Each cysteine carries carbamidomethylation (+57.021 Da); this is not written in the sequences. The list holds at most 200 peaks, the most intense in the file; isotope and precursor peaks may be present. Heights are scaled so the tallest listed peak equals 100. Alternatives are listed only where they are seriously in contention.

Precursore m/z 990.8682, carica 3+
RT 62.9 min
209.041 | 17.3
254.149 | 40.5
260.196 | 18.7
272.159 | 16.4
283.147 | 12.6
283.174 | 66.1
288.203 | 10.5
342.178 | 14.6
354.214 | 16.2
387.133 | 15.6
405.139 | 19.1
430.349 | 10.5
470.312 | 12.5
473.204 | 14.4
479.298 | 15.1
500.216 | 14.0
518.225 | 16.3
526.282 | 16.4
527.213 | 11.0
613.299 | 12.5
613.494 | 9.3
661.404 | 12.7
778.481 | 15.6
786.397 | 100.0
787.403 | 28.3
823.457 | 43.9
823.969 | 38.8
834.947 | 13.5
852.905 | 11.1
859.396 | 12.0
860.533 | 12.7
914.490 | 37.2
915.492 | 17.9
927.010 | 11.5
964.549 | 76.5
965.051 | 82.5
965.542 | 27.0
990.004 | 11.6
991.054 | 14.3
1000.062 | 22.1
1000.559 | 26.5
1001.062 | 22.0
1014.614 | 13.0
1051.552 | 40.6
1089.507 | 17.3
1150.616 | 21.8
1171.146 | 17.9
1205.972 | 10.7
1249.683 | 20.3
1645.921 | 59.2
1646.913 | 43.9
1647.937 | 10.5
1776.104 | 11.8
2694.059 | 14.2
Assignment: LSAMDLNNLAPGKPVTVVVHKPNGEEIK - strong
Modifications: none
Chemical formula: C131H220N36O40S
Mass error: -6.1 ppm
Intensity explained: 71%
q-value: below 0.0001
Source protein: Aconitate hydratase A (acnA, A0A0K2G845)
Location: 696-723
Taxon: Nitrospira moscoviensis
Neutral mass: 2969.583 Da
Order not shown by the fragments: L1-A3, M4-D5, L6-N8, P11-K13, P14-V17, P22-E26, I27-K28
Annotated peaks: y7 786.40, y18^2 iso1 965.05, y18^2 964.55, int(PGK) 283.17, y15 1645.92, y15 iso1 1646.91, y15^2 823.46, y9 1051.55, b3-H2O 254.15, y8 914.49, y7 iso1 787.40, y19^2 iso1 1000.56, y19^2 1000.06, y19^2 iso2 1001.06, y10 1150.62, y11 1249.68, int(SAMD) 405.14, y2 260.20, y8 iso1 915.49, b3 272.16, y9^2 526.28, b5 518.23, int(APGK) 354.21, int(PGKPV) 479.30, int(LNN) 342.18, b5-H2O 500.22, b6-H2O 613.30, b8 859.40

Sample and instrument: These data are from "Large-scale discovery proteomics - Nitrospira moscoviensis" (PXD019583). The sample was sourced from Nitrospira moscoviensis. The sample: run type: fraction series; strain: M-1; genome: NZ_CP011801.1; material: cells; medium: NOB mineral salts medium with nitrite; setting: membrane bioreactor, steady state; extract: soluble protein fraction, high pH reversed-phase fractionated; fraction: high pH fraction 6. Proteins were subjected to digestion with trypsin. Mass spectrometer used: Q Exactive.